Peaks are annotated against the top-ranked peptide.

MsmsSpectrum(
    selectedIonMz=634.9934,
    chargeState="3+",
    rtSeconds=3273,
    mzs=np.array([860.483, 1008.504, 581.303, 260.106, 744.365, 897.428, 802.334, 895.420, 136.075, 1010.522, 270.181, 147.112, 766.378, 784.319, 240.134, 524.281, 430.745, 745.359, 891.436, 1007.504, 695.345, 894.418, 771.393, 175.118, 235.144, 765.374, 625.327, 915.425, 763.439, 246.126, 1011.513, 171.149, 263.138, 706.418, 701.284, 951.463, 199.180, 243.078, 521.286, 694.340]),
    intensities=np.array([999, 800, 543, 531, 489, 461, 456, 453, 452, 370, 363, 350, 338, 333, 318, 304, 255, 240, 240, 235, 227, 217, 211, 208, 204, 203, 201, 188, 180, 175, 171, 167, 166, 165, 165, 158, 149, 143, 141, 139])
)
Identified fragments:
860.483  y8
897.428  b8-H2O
802.334  b7
136.075  Imm-Y
147.112  y1
784.319  b7-H2O
430.745  y8++
915.425  b8
763.439  y7
706.418  y6
701.284  b6
Best match: SAFHEETLQPGPSVYLK (probable)
Molecular formula: C87H131N21O27; Calculated mass: 1901.9523 Da; Precursor error: +3.2 ppm; Intensity explained: 33%; Cleavages seen: 7 of 16; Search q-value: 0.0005; Order not fixed by the main ion series: S1-E6, P12-L16
Probable second peptide in the scan: VC[Carbamidomethyl]LEAGEDFVK [z=2] - b2 260.106, y6 694.340, y7 765.374, y8 894.418, y9 1007.504

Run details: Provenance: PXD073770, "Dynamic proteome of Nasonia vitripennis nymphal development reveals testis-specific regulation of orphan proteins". The sample material stems from Nasonia vitripennis. Proteolysis: trypsin. MS/MS acquired on Q Exactive HF.